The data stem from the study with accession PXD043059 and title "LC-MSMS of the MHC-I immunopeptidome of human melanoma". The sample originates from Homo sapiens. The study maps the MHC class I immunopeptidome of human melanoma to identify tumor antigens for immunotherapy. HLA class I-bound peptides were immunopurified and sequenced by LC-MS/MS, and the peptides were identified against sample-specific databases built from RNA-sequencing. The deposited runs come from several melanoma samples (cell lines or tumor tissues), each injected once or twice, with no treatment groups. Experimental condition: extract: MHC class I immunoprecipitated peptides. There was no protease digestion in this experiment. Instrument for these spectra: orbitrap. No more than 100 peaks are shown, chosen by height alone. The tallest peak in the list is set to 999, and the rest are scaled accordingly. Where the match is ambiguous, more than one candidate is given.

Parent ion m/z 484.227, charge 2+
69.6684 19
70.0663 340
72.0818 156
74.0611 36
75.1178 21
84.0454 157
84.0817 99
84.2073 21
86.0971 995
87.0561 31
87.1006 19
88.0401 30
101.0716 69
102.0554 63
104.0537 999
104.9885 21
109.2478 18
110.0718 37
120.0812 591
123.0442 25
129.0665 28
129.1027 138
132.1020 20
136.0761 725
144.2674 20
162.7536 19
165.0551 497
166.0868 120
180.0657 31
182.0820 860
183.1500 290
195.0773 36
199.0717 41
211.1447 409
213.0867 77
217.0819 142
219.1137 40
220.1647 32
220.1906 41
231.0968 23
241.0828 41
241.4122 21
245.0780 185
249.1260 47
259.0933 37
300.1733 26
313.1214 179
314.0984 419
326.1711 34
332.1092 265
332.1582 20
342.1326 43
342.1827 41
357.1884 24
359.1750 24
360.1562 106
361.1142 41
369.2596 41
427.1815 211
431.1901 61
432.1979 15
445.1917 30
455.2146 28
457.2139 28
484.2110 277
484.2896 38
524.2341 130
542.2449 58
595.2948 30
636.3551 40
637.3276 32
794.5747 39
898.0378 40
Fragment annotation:
182.0820 y1 +Y
313.1214 y2 +M
636.3551 y5 +IPI
245.0780 b2 +DE
332.1092 b3 +S
445.1917 b4 +I
542.2449 b5 +P
314.0984 b3-H2O
427.1815 b4-H2O
524.2341 b5-H2O
637.3276 b6-H2O
88.0401 a1
217.0819 a2
183.1500 internal-IP-CO
211.1447 internal-IP
342.1827 internal-PIM
70.0663 imm. P
84.0454 imm. E-H2O
86.0971 imm. L/I
102.0554 imm. E
104.0537 imm. M
136.0761 imm. Y
87.1006 imm. L/I isotope
Putative peptide: DESIPIMY 99%
Modified residues: none | Calculated mass: 966.4368 Da | Explained intensity: 66% | Cleavages seen: 6 of 7 | Protein's organism: Homo sapiens | Measured neutral mass: 966.439 Da